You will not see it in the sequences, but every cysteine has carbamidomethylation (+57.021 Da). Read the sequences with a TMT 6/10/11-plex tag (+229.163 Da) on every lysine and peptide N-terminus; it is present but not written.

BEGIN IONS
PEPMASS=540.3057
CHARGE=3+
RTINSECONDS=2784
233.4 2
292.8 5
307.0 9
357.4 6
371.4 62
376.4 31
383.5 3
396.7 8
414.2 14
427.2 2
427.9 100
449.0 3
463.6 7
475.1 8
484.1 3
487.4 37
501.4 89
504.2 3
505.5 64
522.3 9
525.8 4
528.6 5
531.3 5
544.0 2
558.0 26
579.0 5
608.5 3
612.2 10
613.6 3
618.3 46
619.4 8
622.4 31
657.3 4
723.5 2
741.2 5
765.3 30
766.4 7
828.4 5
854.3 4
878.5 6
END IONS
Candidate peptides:
1) NMHELFLEK (99%)
PTMs: only the fixed ones | Chemical formula: C68[13C]8H121N15[15N]2O19S | Calculated mass: 1617.8954 Da | Intensity explained: 80% | Bond coverage: 7 of 8 | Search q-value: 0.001 | Protein match: Insulin receptor substrate 4 (IRS4, O14654) | Neutral mass: 1617.895 Da | Peptide ends: one end was not made by the enzyme | Residues the ladder does not order: N1-M2
Fragment annotation:
- b3++, 307.0
- b4++, 371.4
- y1, 376.4
- b5++, 427.9
- b2, 475.1
- b6++, 501.4
- y6++, 504.2
- y2, 505.5
- b7++, 558.0
- b3, 612.2
- y3, 618.3
- y3 13C, 619.4
- b8++, 622.4
- b4, 741.2
- y4, 765.3
- y4 13C, 766.4
- b5, 854.3
- y5, 878.5

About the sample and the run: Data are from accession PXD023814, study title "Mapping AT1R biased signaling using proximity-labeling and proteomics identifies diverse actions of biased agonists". The specimen is from Homo sapiens. The peptides come from proteins digested with trypsin. Precursor fragmentation: CID. Expect fragment mass errors of up to 0.5 m/z.